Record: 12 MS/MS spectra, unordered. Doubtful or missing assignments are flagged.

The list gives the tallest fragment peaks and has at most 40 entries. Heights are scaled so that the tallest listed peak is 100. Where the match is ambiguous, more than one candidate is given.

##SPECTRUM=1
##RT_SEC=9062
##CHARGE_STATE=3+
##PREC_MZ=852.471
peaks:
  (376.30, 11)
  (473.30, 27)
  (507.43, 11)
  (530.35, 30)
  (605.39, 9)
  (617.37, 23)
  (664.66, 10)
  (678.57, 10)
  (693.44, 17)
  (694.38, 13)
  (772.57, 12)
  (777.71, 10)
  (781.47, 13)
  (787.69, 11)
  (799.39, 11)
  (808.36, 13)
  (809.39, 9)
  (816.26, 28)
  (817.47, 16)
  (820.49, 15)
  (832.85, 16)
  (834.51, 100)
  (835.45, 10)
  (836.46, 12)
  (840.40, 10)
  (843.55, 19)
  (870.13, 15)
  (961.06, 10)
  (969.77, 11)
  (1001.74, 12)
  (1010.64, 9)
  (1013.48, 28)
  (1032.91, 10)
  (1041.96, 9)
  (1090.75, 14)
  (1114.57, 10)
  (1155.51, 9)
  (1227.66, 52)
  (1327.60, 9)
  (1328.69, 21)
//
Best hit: (+229.16)-GEGLDVNVTLPEGDISISGPK(+229.16), fairly confident, 90%
Calculated mass: 2554.3896 Da
Share of listed intensity explained: 43%
Bond coverage: 8 of 20
Peaks accounted for: y1 376.30, y2 473.30, y3 530.35, y4 617.37, y6 817.47, y11 1328.69, b8 1013.48, b8^2 507.43, b9 1114.57, b10 1227.66, b15^2 870.13, b20^2 1090.75, y6-H2O 799.39, b10-H2O^2 605.39, b17-H2O^2 961.06, b19^2 or y18^2 1041.96

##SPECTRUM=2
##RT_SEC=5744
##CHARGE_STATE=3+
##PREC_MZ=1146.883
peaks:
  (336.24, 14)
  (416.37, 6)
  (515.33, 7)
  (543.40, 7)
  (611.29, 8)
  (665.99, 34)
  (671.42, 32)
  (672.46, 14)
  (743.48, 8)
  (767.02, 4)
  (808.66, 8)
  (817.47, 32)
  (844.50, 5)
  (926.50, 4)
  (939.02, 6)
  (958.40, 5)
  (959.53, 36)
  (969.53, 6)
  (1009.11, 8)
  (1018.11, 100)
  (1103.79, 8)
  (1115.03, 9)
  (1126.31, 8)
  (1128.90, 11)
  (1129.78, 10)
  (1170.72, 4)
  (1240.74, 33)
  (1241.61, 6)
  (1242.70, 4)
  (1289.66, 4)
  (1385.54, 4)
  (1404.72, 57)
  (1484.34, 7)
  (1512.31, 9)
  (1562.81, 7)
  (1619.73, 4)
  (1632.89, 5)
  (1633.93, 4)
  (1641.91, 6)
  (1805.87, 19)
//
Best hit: (+229.16)-ELAEATDTQTDGTGADTSDASSVSLDVRPGSR, confident, 99%
Calculated mass: 3437.6233 Da
Share of listed intensity explained: 84%
Bond coverage: 16 of 31
Peaks accounted for: y4 416.37, y6 671.42, y6^2 336.24, y13^2 665.99, y15^2 767.02, y16^2 817.47, y19^2 939.02, y21^2 1018.11, y23^2 1126.31, y25^2 1240.74, y30^2 1484.34, b3 543.40, b5 743.48, b6 844.50, b7 959.53, b10 1289.66, b11 1404.72, b13 1562.81, b14 1619.73, b16 1805.87, b28^2 1512.31, b31^2 1632.89, y9-NH3 969.53, y16-H2O^2 808.66, y21-H2O^2 1009.11, b9-H2O 1170.72, a3 515.33

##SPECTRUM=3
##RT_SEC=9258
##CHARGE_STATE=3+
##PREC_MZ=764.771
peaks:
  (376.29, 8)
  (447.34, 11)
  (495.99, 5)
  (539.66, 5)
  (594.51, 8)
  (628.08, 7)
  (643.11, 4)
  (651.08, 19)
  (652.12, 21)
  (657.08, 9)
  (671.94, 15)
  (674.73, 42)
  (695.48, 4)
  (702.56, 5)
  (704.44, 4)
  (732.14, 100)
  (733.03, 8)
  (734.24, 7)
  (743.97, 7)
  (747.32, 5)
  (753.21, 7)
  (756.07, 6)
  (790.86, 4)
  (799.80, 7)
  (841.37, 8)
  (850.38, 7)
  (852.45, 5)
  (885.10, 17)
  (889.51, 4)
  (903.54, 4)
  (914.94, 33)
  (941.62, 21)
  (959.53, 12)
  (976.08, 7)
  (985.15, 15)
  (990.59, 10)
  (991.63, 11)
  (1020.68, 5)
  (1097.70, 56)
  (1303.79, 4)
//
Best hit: (+229.16)-FPSSGLATPQPTALTFAK(+229.16), fairly confident, 90%
Calculated mass: 2291.2931 Da
Share of listed intensity explained: 22%
Bond coverage: 6 of 17
Peaks accounted for: y1 376.29, y2 447.34, y4 695.48, y10^2 652.12, y11^2 702.56, b7 889.51, b8 990.59, b11^2 657.08, b14^2 799.80, y10-H2O^2 643.11, b16-H2O^2 914.94

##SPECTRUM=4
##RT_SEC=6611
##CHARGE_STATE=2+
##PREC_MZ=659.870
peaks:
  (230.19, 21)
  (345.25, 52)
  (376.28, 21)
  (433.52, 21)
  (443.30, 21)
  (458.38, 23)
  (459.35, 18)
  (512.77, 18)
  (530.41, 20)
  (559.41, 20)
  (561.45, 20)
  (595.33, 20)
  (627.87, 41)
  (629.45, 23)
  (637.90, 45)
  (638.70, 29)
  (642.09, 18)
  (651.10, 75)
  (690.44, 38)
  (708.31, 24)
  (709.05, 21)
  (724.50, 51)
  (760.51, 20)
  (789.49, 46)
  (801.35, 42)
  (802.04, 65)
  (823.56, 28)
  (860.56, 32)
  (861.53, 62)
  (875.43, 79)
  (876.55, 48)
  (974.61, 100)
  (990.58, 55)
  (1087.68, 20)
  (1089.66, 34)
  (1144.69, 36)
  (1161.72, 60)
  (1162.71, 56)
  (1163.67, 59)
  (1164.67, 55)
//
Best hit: (+229.16)-DITMVAGGLGR, confident, 99%
Calculated mass: 1317.7278 Da
Share of listed intensity explained: 40%
Bond coverage: 8 of 10
Peaks accounted for: y5 459.35, y5^2 230.19, y6 530.41, y7 629.45, y8 760.51, y9 861.53, y10 974.61, b2 458.38, b3 559.41, b4 690.44, b5 789.49, b6 860.56, b9 1087.68, b10 1144.69, y3 or b1 345.25, p-H2O^2 651.10

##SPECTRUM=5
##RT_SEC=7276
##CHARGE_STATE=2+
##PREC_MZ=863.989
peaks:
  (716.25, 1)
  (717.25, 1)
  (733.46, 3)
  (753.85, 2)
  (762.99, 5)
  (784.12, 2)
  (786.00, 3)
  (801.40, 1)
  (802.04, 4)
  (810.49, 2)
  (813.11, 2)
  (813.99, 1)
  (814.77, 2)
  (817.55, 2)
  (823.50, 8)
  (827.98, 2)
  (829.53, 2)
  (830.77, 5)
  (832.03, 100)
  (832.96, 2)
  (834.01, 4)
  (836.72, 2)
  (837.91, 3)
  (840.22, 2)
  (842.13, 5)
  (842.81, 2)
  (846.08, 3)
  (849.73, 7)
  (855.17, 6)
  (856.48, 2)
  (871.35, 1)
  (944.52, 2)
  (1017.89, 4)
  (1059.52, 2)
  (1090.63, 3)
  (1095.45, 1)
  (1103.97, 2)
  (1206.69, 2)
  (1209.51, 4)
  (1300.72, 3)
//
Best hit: (+229.16)-NIFEK(+229.16)PFM(+15.99)AR, tentative, 60%
Peaks accounted for: b4 733.46, b5 1090.63, p-H2O^2 855.17

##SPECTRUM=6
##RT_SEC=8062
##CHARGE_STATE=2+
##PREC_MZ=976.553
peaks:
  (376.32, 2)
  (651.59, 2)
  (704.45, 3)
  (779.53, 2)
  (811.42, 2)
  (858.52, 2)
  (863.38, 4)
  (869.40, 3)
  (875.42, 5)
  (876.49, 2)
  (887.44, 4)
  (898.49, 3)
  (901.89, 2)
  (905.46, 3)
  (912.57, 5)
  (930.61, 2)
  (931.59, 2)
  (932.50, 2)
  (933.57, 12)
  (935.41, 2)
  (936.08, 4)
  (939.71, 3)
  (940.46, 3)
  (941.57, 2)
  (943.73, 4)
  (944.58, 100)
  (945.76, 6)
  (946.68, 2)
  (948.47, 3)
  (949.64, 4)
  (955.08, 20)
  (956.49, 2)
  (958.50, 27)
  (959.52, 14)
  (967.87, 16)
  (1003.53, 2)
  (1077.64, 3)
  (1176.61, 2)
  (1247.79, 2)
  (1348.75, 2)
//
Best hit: (+229.16)-LSQM(+15.99)AVQGLQQFK(+229.16), fairly confident, 90%
Calculated mass: 1951.0967 Da
Share of listed intensity explained: 15%
Bond coverage: 5 of 12
Peaks accounted for: y1 376.32, y4 779.53, y6 949.64, y7 1077.64, y8 1176.61, b6 875.42, b7 1003.53, y6-H2O 931.59, b6-NH3 858.52, p-H2O^2 967.87, b6+i 876.49

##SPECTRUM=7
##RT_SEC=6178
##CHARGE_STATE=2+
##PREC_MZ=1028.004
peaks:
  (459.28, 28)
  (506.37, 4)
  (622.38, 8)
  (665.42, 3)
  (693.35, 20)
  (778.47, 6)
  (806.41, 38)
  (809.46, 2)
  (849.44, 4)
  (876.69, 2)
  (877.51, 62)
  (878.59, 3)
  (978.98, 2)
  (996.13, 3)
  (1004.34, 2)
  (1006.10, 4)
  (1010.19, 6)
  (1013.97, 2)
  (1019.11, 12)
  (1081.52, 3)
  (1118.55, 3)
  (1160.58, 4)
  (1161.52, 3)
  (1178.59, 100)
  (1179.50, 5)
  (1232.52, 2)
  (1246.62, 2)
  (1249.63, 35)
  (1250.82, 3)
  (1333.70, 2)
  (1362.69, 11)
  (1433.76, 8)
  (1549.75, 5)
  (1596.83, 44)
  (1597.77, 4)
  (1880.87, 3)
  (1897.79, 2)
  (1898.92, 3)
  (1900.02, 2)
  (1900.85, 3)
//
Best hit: (+229.16)-GGDYALAPGSQSSEMSLR, confident, 99%
Calculated mass: 2053.9942 Da
Share of listed intensity explained: 92%
Bond coverage: 11 of 17
Peaks accounted for: y4 506.37, y7 809.46, y10 1081.52, y11 1178.59, y12 1249.63, y13 1362.69, y14 1433.76, y15 1596.83, b3 459.28, b4 622.38, b5 693.35, b6 806.41, b7 877.51, b10 1118.55, b11 1246.62, b12 1333.70, b14 1549.75, b17 1880.87, y11-H2O 1160.58, a5 665.42, a6 778.47, a7 849.44, p-H2O^2 1019.11, b7+i 878.59, y11+i 1179.50, y12+i 1250.82, y15+i 1597.77

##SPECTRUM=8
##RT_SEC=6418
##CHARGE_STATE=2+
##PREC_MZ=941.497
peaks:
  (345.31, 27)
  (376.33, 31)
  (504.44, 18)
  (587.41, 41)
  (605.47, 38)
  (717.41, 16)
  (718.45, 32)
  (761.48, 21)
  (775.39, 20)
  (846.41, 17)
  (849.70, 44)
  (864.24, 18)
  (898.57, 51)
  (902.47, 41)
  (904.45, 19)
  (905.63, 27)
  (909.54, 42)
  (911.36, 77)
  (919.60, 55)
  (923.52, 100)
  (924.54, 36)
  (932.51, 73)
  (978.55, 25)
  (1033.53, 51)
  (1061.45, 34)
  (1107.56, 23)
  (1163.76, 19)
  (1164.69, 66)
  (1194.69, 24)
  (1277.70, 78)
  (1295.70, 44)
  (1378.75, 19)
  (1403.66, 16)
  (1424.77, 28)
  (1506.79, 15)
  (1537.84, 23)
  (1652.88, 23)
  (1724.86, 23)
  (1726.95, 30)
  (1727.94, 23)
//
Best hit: (+229.16)-DIETSEEMLTQK(+229.16), confident, 99%
Calculated mass: 1880.9807 Da
Share of listed intensity explained: 53%
Bond coverage: 11 of 11
Peaks accounted for: y1 376.33, y2 504.44, y3 605.47, y4 718.45, y5 849.70, y6 978.55, y7 1107.56, y8 1194.69, y9 1295.70, y10 1424.77, y11 1537.84, b1 345.31, b3 587.41, b5 775.39, b6 904.45, b7 1033.53, b8 1164.69, b9 1277.70, b10 1378.75, b11 1506.79, p-H2O^2 932.51

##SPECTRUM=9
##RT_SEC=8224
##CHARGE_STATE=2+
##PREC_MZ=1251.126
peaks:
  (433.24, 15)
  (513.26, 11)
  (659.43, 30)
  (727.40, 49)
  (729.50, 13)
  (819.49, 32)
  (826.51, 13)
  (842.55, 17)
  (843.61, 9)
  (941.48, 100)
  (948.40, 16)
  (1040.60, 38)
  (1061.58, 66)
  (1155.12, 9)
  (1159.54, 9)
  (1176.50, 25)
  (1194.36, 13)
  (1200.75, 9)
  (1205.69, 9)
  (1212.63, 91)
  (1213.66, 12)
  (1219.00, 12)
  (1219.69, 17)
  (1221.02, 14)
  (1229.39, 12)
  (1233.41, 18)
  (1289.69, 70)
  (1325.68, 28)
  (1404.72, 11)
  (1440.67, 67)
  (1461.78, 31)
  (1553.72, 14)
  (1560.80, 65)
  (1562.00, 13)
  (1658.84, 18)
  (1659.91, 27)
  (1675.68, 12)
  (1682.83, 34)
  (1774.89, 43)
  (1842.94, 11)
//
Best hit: (+229.16)-GPEVDVDVGDIDIEC(+57.02)PEGK(+229.16), confident, 99%
Calculated mass: 2500.2409 Da
Share of listed intensity explained: 83%
Bond coverage: 13 of 18
Peaks accounted for: y2 433.24, y4 659.43, y5 819.49, y6 948.40, y7 1061.58, y8 1176.50, y9 1289.69, y10 1404.72, y11 1461.78, y12 1560.80, y13 1675.68, y14 1774.89, b3 513.26, b5 727.40, b6 826.51, b7 941.48, b8 1040.60, b10 1212.63, b11 1325.68, b12 1440.67, b13 1553.72, b14 1682.83, b15 1842.94, y8-NH3 1159.54, y13-NH3 1658.84, b10+i 1213.66

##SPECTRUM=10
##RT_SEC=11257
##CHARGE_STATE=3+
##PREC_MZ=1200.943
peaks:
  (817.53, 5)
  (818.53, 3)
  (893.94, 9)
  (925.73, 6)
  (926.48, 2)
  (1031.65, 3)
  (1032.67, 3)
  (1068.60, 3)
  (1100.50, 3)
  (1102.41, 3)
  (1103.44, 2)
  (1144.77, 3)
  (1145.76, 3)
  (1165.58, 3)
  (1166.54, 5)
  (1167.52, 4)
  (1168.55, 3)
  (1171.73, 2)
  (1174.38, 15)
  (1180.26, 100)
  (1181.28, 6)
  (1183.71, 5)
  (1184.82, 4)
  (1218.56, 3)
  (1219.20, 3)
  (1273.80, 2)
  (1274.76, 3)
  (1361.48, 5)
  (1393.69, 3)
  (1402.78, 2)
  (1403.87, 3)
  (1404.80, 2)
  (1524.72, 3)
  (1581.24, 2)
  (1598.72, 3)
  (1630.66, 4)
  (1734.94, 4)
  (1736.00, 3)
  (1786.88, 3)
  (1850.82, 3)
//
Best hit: (+229.16)-IVLFDTLLEEYSVPNK(+229.16)DNQEESGM(+15.99)EAR, fairly confident, 90%
Calculated mass: 3599.8071 Da
Share of listed intensity explained: 12%
Bond coverage: 7 of 26
Peaks accounted for: y10 1166.54, b5 817.53, b7 1031.65, b8 1144.77, b9 1273.80, b10 1402.78, b20^2 1403.87, b5+i 818.53, y10+i 1167.52

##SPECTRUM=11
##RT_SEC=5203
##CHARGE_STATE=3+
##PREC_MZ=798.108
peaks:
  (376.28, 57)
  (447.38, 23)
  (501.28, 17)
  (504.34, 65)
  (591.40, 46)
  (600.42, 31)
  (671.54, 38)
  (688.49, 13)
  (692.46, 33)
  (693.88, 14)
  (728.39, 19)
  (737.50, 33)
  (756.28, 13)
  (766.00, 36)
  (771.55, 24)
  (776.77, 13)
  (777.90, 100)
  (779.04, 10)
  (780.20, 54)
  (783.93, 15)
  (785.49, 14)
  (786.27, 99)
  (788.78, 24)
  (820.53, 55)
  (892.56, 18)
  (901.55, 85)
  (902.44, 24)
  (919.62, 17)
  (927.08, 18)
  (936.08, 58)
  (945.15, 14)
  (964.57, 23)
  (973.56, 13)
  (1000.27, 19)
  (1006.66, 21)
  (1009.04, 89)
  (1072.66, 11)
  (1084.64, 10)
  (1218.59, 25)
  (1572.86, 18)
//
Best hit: (+229.16)-ASLVAQPSTSSQSVQTSGAK(+229.16), confident, 99%
Calculated mass: 2391.3011 Da
Share of listed intensity explained: 72%
Bond coverage: 12 of 19
Peaks accounted for: y1 376.28, y2 447.38, y3 504.34, y4 591.40, y5 692.46, y6 820.53, y7 919.62, y8 1006.66, b3 501.28, b4 600.42, b5 671.54, b9 1084.64, b12^2 693.88, b13^2 737.50, b14 1572.86, b16^2 901.55, b17^2 945.15, b18^2 973.56, b19^2 1009.04, b13-H2O^2 728.39, b14-H2O^2 777.90, b16-H2O^2 892.56, b17-H2O^2 936.08, b18-H2O^2 964.57, b19-H2O^2 1000.27, a6 771.55

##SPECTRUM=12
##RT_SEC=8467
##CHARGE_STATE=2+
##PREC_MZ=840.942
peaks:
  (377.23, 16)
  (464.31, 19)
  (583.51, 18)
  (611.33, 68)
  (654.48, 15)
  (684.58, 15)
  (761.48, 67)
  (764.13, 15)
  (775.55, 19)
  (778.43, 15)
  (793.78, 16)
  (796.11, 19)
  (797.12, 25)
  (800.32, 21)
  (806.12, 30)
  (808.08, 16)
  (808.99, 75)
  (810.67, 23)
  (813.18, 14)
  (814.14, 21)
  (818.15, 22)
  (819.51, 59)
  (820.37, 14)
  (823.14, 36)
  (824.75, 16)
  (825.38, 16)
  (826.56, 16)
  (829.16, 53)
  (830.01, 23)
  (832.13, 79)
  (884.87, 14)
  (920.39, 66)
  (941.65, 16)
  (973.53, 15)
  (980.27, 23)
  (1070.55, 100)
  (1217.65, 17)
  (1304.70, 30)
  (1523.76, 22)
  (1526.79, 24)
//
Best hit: (+229.16)-FSFPPDTVIGSER, fairly confident, 90%
Calculated mass: 1679.8722 Da
Share of listed intensity explained: 42%
Bond coverage: 5 of 12
Peaks accounted for: y7 761.48, y9 973.53, y10 1070.55, y11 1217.65, y12 1304.70, b1 377.23, b2 464.31, b3 611.33, b6 920.39, a3 583.51, p-H2O^2 832.13

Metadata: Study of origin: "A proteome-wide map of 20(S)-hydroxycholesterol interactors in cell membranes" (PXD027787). The sample was taken from Mus musculus. Conditions of this sample: strain: NIH3T3; material: cell lysate; extract: biotinylated 20(S)-hydroxycholesterol probe pulldown; method: TMT6plex labelling, real-time search. Proteolysis: trypsin. The technique used to fragment the peptides was CID. The fragment scans are low resolution (about ±0.5 m/z).